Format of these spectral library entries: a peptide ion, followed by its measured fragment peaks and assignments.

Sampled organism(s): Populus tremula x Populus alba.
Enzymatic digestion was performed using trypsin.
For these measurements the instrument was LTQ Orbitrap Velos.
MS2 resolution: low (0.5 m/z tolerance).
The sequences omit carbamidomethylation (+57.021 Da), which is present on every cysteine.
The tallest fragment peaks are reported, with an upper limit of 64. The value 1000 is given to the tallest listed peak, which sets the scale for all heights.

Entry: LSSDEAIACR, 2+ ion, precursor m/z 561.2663
173.1/14
175.1/11
201.1/52 [b2]
202.1/11
211.0/13
219.1/12
228.2/16
245.1/12
269.2/12
270.2/13
273.2/15
290.1/25
307.2/19
331.4/18
335.2/69 [y2]
336.1/34
360.3/20 [y6^2+]
403.3/55 [b4]
406.2/306 [y3]
407.2/74 [y3 isotope]
417.2/51
452.3/150 [y8-H2O^2+]
461.6/64
530.0/382
538.5/361
539.4/629
542.4/282
543.5/488
551.1/198
552.1/1000 [precursor-H2O^2+]
552.9/597
590.3/149 [y5]
603.4/63 [b6]
657.6/51
665.4/49
680.4/56
687.4/39
716.4/77 [b7]
717.5/47 [b7 isotope]
719.4/105 [y6]
720.5/37 [y6 isotope]
732.5/33
754.3/47
776.3/29
787.4/59 [b8]
796.5/33
832.5/36
834.5/29 [y7]
835.6/40
856.4/31
874.5/14
921.5/132 [y8]
922.5/68 [y8 isotope]
923.5/17
933.3/16
947.5/39 [b9]
973.6/21
975.7/16
991.4/20
1008.6/72 [y9]
1009.6/12 [y9 isotope]
1018.6/16
1020.6/17
1073.7/11
How sure: confident

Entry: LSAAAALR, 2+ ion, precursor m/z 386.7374
125.0/20
128.0/14
129.2/16
143.1/18
146.1/18
155.2/28
173.1/148 [a2]
174.1/11
175.2/56 [y1]
183.1/41 [b2-H2O]
185.1/13
201.1/370 [b2]
202.2/31
211.1/19
213.1/57
223.1/28
226.4/10
227.1/22
228.3/12
229.3/31
240.1/68
241.1/16
242.3/13
244.2/36 [a3]
245.2/11
254.1/166 [b3-H2O]
255.3/67
272.1/58 [b3]
286.6/81 [y6^2+]
288.1/84 [y2]
317.2/200
322.2/163
343.2/188 [b4]
359.2/267 [y3]
369.2/183
375.3/265
377.6/771 [precursor-H2O^2+]
378.3/310
396.7/172
421.3/131
428.7/46
430.3/388 [y4]
431.4/75 [y4 isotope]
451.9/145
480.4/110
485.4/69 [b6]
501.3/293 [y5]
502.4/69 [y5 isotope]
509.3/189
520.2/70
521.3/54
545.4/60
572.4/1000 [y6]
573.4/290 [y6 isotope]
581.5/23
598.4/44 [b7]
606.5/15
625.5/25
633.4/15
658.5/15
659.5/206 [y7]
660.5/51 [y7 isotope]
669.6/22
721.5/72
How sure: confident

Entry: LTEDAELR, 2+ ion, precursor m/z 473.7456
142.1/37
152.1/26
175.1/46 [y1]
184.0/19
185.2/23
187.1/78 [a2]
188.2/15
197.1/31 [b2-H2O]
199.1/14
213.0/15
215.1/259 [b2]
216.1/23
227.1/22
230.3/14
251.3/28
268.0/15
272.2/28
288.3/87 [y2]
289.2/19
301.1/35
326.2/59 [b3-H2O]
333.8/211
344.2/36 [b3]
359.1/34
408.4/43
415.4/98
416.3/177
417.3/195 [y3]
455.2/243
456.5/138
464.0/251
464.9/1000 [precursor-H2O^2+]
465.8/125
519.2/17
521.7/22
529.3/167
530.3/92
573.4/30
587.4/28
588.4/20
589.4/29
603.4/192 [y5]
604.4/76 [y5 isotope]
610.3/35
641.4/28 [b6-H2O]
642.5/23
647.3/64
659.3/48 [b6]
666.6/26
717.4/43
718.3/47
719.5/26
732.4/976 [y6]
733.4/315 [y6 isotope]
734.4/41
744.5/26
772.4/35 [b7]
773.5/22 [b7 isotope]
829.6/16
832.3/31
833.5/141 [y7]
834.4/65 [y7 isotope]
843.3/32
926.5/18
How sure: confident